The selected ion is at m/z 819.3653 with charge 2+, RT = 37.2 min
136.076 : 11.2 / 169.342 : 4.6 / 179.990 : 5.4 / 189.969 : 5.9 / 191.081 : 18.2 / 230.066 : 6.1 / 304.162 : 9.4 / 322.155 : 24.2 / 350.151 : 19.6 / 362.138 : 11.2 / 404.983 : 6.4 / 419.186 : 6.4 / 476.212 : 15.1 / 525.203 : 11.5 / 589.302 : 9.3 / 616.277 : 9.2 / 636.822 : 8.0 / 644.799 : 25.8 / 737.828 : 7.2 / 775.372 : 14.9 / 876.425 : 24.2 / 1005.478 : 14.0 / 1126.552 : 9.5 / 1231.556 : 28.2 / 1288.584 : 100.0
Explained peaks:
y2 +ER 304.162
y3 +D 419.186
y4 +G 476.212
y5 +L 589.302
y6 +W 775.372
y7 +T 876.425
y8 +E 1005.478
y10 +PE 1231.556
y10 2+ 616.277
y11 +G 1288.584
y11 2+ 644.799
y12 2+ +W 737.828
b2 +YW 350.151
a2 322.155
imm Y 136.076
Possible peptides: {"YWGPEETWLGDER": 0.99}
Mods: none; Molecular formula: C75H100N18O24; Calculated mass: 1636.7158 Da; Intensity explained: 79%; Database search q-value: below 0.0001; Neutral mass: 1636.716 Da

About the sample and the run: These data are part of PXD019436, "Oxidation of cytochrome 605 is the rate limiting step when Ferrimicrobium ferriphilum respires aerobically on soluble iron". Sample source (organism): Ferrimicrobium acidiphilum DSM 19497. Conditions of this sample: strain: DSM 19497; material: cells. The digestion used trypsin. Instrument = Orbitrap Fusion; fragmentation = HCD.